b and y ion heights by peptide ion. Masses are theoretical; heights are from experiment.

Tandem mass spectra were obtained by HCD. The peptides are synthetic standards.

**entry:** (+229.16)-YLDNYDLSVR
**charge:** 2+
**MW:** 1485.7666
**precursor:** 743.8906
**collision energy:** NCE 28
Product m/z, int, annotation
175.119, 27, y1
274.187, 2, y2
361.219, 5, y3
393.234, 18, b1
474.303, 100, y4
506.318, 10, b2
589.330, 3, y5
621.345, 52, b3
752.394, 2, y6
866.437, 39, y7
898.451, 5, b5
981.464, 8, y8
1013.478, 61, b6
1094.548, 12, y9
1126.562, 8, b7
1213.594, 8, b8
1312.662, 5, b9

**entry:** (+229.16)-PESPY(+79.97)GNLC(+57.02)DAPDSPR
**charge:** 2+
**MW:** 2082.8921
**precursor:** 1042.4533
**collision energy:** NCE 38
Product m/z, int, annotation
175.119, 20, y1
272.172, 18, y2
327.223, 1, b1
359.204, 91, y3
456.266, 51, b2
543.298, 41, b3
571.283, 18, y5
642.321, 100, y6
757.348, 3, y7
883.380, 4, b5
917.378, 4, y8
940.401, 2, b6
1030.462, 3, y9
1054.444, 7, b7
1144.505, 2, y10
1167.528, 3, b8
1201.527, 4, y11
1327.559, 2, b9
1442.586, 12, b10
1513.623, 4, b11
1541.609, 6, y13
1628.641, 4, y14
1725.703, 2, b13
1909.788, 2, b15

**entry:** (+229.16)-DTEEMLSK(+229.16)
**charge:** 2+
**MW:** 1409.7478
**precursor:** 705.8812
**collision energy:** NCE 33
Product m/z, int, annotation
345.197, 86, b1
376.276, 61, y1
446.245, 31, b2
463.308, 92, y2
575.287, 64, b3
576.392, 62, y3
704.330, 100, b4
707.432, 79, y4
835.370, 71, b5
836.475, 54, y5
948.455, 69, b6
965.518, 28, y6
1035.487, 32, b7
1066.565, 66, y7

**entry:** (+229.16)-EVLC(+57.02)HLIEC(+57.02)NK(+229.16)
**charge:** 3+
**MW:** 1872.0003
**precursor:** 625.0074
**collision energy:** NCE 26
Product m/z, int, annotation
325.678, 2, y3 2+
376.276, 8, y1
390.200, 2, y4 2+
434.731, 100, b5 2+
446.742, 2, y5 2+
458.281, 1, b2
490.319, 16, y2
491.273, 97, b6 2+
503.284, 5, y6 2+
547.815, 43, b7 2+
571.365, 6, b3
571.813, 4, y7 2+
612.336, 39, b8 2+
650.349, 37, y3
651.828, 2, y8 2+
692.352, 8, b9 2+
731.396, 27, b4
749.373, 4, b10 2+
757.905, 1, y10 2+
779.392, 67, y4
868.455, 13, b5
892.476, 58, y5
981.539, 3, b6
1005.560, 10, y6
1094.623, 2, b7